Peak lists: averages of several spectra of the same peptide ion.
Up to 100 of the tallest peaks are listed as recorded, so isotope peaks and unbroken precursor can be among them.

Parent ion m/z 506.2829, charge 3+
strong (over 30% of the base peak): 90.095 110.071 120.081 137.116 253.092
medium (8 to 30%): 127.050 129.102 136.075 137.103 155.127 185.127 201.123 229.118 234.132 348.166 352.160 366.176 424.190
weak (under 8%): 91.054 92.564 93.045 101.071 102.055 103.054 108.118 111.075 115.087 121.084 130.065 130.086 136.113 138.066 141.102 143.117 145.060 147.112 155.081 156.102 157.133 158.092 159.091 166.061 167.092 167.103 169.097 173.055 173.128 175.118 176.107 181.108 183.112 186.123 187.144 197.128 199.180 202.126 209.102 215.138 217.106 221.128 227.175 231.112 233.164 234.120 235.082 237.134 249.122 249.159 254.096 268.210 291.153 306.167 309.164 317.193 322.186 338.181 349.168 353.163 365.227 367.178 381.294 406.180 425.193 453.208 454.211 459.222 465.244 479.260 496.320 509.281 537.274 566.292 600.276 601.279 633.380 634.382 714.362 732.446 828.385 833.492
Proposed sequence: GDK[Label:13C(6)15N(2)]DIFTVHDILK[Label:13C(6)15N(2)] (0.99)
Modifications: a heavy SILAC label on K3 and a heavy SILAC label on K13; Elemental formula: C56[13C]12H109N13[15N]4O21; Monoisotopic mass: 1515.8268 Da; Share of listed intensity explained: 44%; Residues the ladder does not order: G1-D2
Peak labels: 137.116: y1-H2O, 110.071: immonium H, 120.081: immonium F, 155.127: y1, 366.176: int(HDI), 424.190: b4, 352.160: int(VHD), 453.208: int(TVHD), 406.180: b4-H2O, 268.210: y2, 633.380: y5, 537.274: b5, 496.320: y4, 338.181: int(TVH), 121.084: immonium F M+1, 479.260: int(HDIL), 291.153: b3-H2O, 381.294: y3, 111.075: immonium H M+1, 465.244: int(VHDI), 317.193: y5++, 145.060: a2, 367.178: int(HDI) M+1, 454.211: int(TVHD) M+1, 353.163: int(VHD) M+1, 634.382: y5 M+1, 425.193: b4 M+1, 309.164: b3, 509.281: a5, 833.492: y7, 173.055: b2, 732.446: y6, 365.227: int(K[Label:13C(6)15N(2)]DI)

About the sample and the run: The sample analysed here came from Escherichia coli. Acquired with HCD fragmentation.